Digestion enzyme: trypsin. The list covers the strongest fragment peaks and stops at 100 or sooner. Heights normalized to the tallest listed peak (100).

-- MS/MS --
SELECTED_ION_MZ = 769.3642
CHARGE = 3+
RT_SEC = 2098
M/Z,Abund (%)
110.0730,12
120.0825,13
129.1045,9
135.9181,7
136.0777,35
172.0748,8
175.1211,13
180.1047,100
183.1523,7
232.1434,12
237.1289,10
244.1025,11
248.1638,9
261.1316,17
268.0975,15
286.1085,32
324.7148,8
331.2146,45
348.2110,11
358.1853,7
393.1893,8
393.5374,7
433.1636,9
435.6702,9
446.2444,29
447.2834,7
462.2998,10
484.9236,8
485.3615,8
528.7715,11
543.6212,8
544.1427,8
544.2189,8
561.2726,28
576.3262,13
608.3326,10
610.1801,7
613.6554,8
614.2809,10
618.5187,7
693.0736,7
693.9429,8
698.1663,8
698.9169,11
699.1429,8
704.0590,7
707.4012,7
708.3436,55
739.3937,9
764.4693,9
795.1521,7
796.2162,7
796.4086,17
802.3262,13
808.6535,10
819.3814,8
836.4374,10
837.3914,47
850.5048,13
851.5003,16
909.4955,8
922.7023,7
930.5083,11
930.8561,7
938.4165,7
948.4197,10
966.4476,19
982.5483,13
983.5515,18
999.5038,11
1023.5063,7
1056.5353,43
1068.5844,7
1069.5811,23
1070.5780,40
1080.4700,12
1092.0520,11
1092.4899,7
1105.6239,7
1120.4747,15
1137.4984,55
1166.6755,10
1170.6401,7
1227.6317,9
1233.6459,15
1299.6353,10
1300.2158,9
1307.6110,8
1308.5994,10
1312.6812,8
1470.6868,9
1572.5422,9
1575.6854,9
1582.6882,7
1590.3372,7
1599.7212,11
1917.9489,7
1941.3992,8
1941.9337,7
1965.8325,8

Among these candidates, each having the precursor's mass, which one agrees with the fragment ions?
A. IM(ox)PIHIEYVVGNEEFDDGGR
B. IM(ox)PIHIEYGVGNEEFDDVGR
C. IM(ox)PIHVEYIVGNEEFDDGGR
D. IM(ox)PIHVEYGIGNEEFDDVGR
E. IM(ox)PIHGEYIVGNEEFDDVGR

D
The b and y ions that match come to 5 for A, 11 for B, 10 for C, 18 for D and 11 for E.

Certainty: 99%
Fragment assignments:
ion	m/z
imm. H	110.0730
imm. F	120.0825
imm. Y	136.0777
y1	175.1211
y2	232.1434
b2	261.1316
y3	331.2146
PIH internal	348.2110
b3	358.1853
y4	446.2444
b9++	528.7715
y5	561.2726
PIHVE internal	576.3262
b5	608.3326
b6	707.4012
y6	708.3436
PIHVEY internal	739.3937
y7-H2O	819.3814
b7	836.4374
y7	837.3914
y8-H2O	948.4197
y17-NH3++	966.4476
b8	999.5038
y18++	1023.5063
b9	1056.5353
y9	1080.4700
b10-CH4SO	1105.6239
y10-NH3	1120.4747
y10	1137.4984
y12	1307.6110
y13	1470.6868
y14-NH3	1582.6882
y14	1599.7212